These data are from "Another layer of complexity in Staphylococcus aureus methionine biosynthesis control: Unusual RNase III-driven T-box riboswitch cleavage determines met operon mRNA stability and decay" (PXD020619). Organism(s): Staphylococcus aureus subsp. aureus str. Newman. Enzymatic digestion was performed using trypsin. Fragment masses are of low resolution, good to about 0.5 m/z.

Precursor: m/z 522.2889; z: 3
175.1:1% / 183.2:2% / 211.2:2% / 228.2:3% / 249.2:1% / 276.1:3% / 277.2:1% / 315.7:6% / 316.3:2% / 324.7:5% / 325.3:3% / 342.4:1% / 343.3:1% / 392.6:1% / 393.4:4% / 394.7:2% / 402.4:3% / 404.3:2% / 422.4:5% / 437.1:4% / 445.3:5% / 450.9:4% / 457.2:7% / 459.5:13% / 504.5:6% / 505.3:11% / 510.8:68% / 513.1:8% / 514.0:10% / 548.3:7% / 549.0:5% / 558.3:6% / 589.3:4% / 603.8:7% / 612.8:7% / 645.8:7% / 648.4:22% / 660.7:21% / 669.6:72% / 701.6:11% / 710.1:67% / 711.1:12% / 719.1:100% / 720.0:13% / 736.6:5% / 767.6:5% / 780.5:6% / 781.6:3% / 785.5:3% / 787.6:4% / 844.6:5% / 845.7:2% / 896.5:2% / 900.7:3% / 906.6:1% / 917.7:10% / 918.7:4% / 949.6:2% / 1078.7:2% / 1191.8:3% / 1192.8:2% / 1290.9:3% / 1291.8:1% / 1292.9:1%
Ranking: {"KVLEFYHPEFKK": "99%"}
PTMs: none; Molecular formula: C77H113N17O18; Theoretical neutral mass: 1563.8449 Da; Precursor mass error: -0.1 ppm; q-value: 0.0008; Protein's organism: Staphylococcus aureus; Measured neutral mass: 1563.845 Da
Fragment assignments:
y3+: 422.4
y5+: 648.4
y6+: 785.5
y6++: 393.4
y8++: 548.3
y9++: 612.8
y10++: 669.6
y11++: 719.1
b2+: 228.2
b6+: 780.5
b7+: 917.7
b7++: 459.5
b10+: 1290.9
b10++: 645.8
b11++: 710.1
y3-H2O+: 404.3
y10-H2O++: 660.7
b2-NH3+: 211.2
b6+ isotope: 781.6
b7+ isotope: 918.7
b10+ isotope: 1291.8